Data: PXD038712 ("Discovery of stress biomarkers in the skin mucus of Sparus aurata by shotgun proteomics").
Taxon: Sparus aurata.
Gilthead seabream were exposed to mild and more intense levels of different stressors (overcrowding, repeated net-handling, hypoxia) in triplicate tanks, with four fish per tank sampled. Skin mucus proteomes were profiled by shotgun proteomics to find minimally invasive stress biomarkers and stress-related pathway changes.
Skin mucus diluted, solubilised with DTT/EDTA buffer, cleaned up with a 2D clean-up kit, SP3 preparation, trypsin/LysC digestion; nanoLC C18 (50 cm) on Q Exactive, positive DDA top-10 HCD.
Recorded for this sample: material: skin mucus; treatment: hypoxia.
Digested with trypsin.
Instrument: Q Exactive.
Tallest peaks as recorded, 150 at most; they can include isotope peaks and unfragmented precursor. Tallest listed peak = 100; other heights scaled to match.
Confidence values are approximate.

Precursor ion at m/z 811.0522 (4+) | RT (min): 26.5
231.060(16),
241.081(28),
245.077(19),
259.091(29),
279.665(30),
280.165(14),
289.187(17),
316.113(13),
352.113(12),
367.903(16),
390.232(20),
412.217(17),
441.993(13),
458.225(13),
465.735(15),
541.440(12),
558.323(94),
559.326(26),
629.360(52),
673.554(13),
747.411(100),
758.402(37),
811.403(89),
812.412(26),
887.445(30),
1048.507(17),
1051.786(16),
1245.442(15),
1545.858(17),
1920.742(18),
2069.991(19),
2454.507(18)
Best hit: AKEESEEDDDDEDDEDDDEEEEAPATAAK
Probability correct: 0.90
Lower-ranked matches: none
Elemental formula: C125H185N31O70; Monoisotopic mass: 3240.1869 Da; Mass error: -2.2 ppm; Matched intensity: 52%; Cleavages seen: 7 of 28; Source protein: Nucleolin (ncl, A0A671Z3U5); Order taken from the database: A1-E4, S5-E20, P24-A25, A27-K29
Peak identities: 231.060 -> internal DD, 241.081 -> internal EE-H2O, 245.077 -> internal ED, 259.091 -> internal EE, 279.665 -> y(6)++, 280.165 -> y(6)++ 13C, 289.187 -> y(3)+, 390.232 -> y(4)+, 412.217 -> internal PATAA, 458.225 -> b(4)+, 558.323 -> y(6)+, 559.326 -> y(6)+ 13C, 629.360 -> y(7)+, 758.402 -> y(8)+, 887.445 -> y(9)+, 1245.442 -> b(11)-H2O+